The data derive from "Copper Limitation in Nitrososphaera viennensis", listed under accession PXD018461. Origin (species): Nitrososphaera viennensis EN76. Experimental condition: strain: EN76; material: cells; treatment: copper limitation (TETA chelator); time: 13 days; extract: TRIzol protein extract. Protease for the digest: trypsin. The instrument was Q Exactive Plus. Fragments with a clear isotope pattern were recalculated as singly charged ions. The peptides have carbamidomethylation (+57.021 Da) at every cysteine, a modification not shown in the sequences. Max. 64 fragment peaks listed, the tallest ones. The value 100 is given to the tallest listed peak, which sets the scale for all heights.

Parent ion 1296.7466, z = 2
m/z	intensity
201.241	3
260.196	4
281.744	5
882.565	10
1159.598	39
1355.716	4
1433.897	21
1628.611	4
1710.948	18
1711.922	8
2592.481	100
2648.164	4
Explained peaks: 260.196 (y2+ +IK), 882.565 (y8+), 1433.897 (y13+), 1159.598 (b11+), 1355.716 (b13+ +PV), 2592.481 (precursor+)
What it could be: {"RAMLGSMLIADPVLLEPILGIEIK": "60%"}